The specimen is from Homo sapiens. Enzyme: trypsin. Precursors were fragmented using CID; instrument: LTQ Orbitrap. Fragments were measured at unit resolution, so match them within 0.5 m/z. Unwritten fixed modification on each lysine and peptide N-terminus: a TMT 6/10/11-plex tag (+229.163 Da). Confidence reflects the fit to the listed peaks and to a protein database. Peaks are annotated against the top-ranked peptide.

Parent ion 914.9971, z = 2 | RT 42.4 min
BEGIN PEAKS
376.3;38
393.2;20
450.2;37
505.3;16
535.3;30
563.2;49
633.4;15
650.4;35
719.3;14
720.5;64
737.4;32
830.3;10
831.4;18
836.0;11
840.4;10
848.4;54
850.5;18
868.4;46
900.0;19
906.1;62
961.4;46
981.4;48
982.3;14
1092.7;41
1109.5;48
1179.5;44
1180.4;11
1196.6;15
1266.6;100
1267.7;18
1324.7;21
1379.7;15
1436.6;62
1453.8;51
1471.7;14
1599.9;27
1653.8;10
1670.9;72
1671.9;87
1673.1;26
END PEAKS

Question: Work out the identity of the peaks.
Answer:
376.3 y1
393.2 b1
450.2 b2
505.3 y2
535.3 a3
563.2 b3
633.4 y3
650.4 b4
719.3 b5-H2O
720.5 y4
737.4 b5
830.3 y5-H2O
831.4 y5-NH3
840.4 a6
848.4 y5
850.5 b6-H2O
868.4 b6
906.1 precursor-H2O^2
961.4 y6
981.4 b7
982.3 b7 iso1
1092.7 y7
1109.5 b8
1179.5 y8
1180.4 y8 iso1
1196.6 b9
1266.6 y9
1267.7 y9 iso1
1324.7 b10
1379.7 y10
1436.6 y11
1453.8 b11

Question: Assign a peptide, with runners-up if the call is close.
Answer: YGISSMIQSQEK
Est. probability: 0.99

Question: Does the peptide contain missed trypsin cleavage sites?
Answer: None present.

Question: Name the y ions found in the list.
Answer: y1, y2, y3, y4, y5, y6, y7, y8, y9, y10 and y11.

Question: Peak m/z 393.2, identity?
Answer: It is b1 at m/z 393.2: the first residue (Y), charge 1+.

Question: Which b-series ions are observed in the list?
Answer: b1, b2, b3, b4, b5, b6, b7, b8, b9, b10 and b11.